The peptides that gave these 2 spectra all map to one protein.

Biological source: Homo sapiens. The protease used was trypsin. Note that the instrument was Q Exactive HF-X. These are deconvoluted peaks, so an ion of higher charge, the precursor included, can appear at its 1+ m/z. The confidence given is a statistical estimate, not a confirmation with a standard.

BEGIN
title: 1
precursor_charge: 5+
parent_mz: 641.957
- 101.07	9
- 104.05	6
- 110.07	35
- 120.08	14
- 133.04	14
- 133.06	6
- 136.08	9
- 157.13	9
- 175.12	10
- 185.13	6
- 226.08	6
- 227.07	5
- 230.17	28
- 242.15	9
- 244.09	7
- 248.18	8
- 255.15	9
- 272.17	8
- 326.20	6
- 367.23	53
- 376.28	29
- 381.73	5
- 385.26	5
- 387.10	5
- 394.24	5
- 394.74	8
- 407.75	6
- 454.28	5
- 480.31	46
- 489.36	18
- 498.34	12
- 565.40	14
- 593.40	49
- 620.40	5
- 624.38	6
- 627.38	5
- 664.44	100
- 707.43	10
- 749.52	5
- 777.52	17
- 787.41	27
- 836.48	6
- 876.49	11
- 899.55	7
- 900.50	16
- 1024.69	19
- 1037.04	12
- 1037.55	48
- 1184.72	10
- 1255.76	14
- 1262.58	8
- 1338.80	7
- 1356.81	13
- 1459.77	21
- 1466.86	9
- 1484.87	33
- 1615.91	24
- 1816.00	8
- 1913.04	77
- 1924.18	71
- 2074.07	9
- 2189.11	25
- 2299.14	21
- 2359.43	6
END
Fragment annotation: 175.12 (y1 +R), 272.17 (y2 +P), 385.26 (y3 +L), 498.34 (y4 +L), 627.38 (y5 +E), 787.41 (y6 +C[+57.0215]), 900.50 (y7 +L), 1037.55 (y8 +H), 1459.77 (y12), 1816.00 (y15 +SLR), 1913.04 (y16 +P), 1037.04 (y17++ +C[+57.0215]), 367.23 (b1 +[+229.1629]-H), 480.31 (b2 +I), 593.40 (b3 +L), 664.44 (b4 +A), 777.52 (b5 +I), 255.15 (y2-NH3), 2299.14 (y19-NH3), 565.40 (a3), 749.52 (a5), 157.13 (internal-LA-CO), 185.13 (internal-LA), 242.15 (internal-LQ), 244.09 (internal-QD), 454.28 (internal-PSLR), 101.07 (imm(Q)), 110.07 (imm(H)), 133.04 (imm(C(cam))), 230.17 (cleaved tag)
Assignment: [+229.1629]-HILAILQDC[+57.0215]PSLRPPIDHLC[+57.0215]ELLPR [0.99]

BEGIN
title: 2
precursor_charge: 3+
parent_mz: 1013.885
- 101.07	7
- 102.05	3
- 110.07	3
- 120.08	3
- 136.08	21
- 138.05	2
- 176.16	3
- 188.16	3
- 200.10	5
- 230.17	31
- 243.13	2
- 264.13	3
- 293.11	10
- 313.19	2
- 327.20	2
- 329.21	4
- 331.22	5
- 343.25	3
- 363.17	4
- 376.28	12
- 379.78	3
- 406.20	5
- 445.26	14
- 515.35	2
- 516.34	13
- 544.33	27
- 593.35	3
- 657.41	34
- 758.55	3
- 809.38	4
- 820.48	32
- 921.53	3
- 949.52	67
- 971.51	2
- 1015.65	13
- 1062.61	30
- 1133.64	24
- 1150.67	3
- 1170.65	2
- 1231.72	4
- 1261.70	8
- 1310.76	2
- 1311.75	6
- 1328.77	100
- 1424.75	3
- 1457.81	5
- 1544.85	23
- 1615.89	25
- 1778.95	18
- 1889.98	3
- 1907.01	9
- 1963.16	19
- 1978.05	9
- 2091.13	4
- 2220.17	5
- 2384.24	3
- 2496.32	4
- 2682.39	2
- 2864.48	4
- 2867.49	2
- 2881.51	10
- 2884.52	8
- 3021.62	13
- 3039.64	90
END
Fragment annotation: 376.28 (y1 +K[+229.1629]), 758.55 (y4 +LLR), 379.78 (y4++), 1015.65 (y6 +QE), 1231.72 (y8 +SE), 1328.77 (y9 +P), 1457.81 (y10 +E), 1544.85 (y11 +S), 1615.89 (y12 +A), 1778.95 (y13 +Y), 1907.01 (y14 +Q), 1978.05 (y15 +A), 2091.13 (y16 +L), 2220.17 (y17 +E), 2496.32 (y19 +LY), 331.22 (b1 +[+229.1629]-T), 445.26 (b2 +N), 544.33 (b3 +V), 657.41 (b4 +L), 820.48 (b5 +Y), 949.52 (b6 +E), 1062.61 (b7 +L), 1133.64 (b8 +A), 1261.70 (b9 +Q), 1424.75 (b10 +Y), 515.35 (y2-NH3), 1310.76 (y9-H2O), 1311.75 (y9-NH3), 1889.98 (y14-NH3), 516.34 (a3), 921.53 (a6), 3039.64 (precursor), 200.10 (internal-AQ), 243.13 (internal-EL), 293.11 (internal-YE), 313.19 (internal-LAQ), 327.20 (internal-NVL), 363.17 (internal-AQY), 406.20 (internal-LYE), 101.07 (imm(Q)), 102.05 (imm(E)), 136.08 (imm(Y)), 230.17 (cleaved tag)
Assignment: [+229.1629]-TNVLYELAQYASEPSEQELLRK[+229.1629] [0.99]

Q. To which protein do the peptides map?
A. NADPH--cytochrome P450 reductase (POR, P16435).

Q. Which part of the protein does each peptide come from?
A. TNVLYELAQYASEPSEQELLRK (383-404), HILAILQDCPSLRPPIDHLCELLPR (426-450).

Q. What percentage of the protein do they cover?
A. Residues covered: 47; residues in the protein: 677; coverage: 7%.